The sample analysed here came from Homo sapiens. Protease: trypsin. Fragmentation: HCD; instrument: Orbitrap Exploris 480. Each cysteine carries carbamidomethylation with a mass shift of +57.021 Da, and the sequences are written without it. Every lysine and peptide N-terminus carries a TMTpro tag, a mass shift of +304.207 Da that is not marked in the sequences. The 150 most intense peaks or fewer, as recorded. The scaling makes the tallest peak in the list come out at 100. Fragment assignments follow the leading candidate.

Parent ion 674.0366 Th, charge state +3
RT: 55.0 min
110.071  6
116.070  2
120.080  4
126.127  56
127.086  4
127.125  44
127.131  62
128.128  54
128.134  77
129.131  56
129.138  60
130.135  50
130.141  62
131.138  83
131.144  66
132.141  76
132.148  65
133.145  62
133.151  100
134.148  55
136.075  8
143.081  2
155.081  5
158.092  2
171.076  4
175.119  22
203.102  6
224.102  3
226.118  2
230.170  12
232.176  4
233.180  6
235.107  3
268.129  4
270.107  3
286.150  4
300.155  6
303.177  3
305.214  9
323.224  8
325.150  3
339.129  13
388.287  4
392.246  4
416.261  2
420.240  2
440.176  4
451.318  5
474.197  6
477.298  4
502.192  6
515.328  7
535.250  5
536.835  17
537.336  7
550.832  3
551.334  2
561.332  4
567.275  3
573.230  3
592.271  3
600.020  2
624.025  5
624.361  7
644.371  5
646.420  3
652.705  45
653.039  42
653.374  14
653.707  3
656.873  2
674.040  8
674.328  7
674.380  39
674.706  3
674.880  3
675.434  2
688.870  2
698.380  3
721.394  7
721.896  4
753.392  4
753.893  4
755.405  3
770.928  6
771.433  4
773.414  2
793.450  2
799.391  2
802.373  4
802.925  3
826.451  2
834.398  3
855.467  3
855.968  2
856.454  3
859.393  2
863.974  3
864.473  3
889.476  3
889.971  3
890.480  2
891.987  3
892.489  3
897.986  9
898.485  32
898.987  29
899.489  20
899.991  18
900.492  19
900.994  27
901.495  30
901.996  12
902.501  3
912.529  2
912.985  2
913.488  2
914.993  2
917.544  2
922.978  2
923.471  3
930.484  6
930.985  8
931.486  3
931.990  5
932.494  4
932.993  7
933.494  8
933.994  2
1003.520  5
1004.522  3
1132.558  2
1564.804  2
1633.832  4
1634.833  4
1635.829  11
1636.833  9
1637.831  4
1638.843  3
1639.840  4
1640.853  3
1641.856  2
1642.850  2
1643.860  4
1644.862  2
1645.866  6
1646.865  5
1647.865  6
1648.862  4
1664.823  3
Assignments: 120.080 -> Imm-F, 126.127 -> reporter, 127.125 -> reporter, 127.131 -> reporter, 128.128 -> reporter, 128.134 -> reporter, 129.131 -> reporter, 129.138 -> reporter, 130.135 -> reporter, 130.141 -> reporter, 131.138 -> reporter, 131.144 -> reporter, 132.141 -> reporter, 132.148 -> reporter, 133.145 -> reporter, 133.151 -> reporter, 134.148 -> reporter, 158.092 -> y1-NH3+, 175.119 -> y1+, 286.150 -> y2-NH3+, 303.177 -> y2+, 305.214 -> whole tag, 392.246 -> b1+, 416.261 -> y3+, 477.298 -> b3++, 515.328 -> y4+, 550.832 -> b4++, 551.334 -> b4++ isotope, 644.371 -> y5+, 652.705 -> precursor-CH4SO+++, 653.039 -> precursor-CH4SO+++ isotope, 653.374 -> precursor-CH4SO+++ 2nd isotope, 653.707 -> precursor-CH4SO+++ 3rd isotope, 674.040 -> precursor+++, 688.870 -> b6++, 753.392 -> b7++, 753.893 -> b7++ isotope, 755.405 -> y6-H2O+, 773.414 -> y6+, 802.925 -> b8++, 856.454 -> y7-CH4SO+, 1003.520 -> y8-CH4SO+, 1004.522 -> y8-CH4SO+ isotope, 1132.558 -> y9-CH4SO+
First choice: SKEFM(ox)EEVIQR (very high)
Chemical formula: C76[13C]14H148N18[15N]4O27S | Monoisotopic mass: 2019.0956 Da | Matched intensity: 66% | Backbone bonds with an ion: 9 of 10 | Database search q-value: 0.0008 | Source protein: von Willebrand factor (VWF, P04275) | Neutral mass: 2019.088 Da | Order not fixed by the main ion series: K2-E3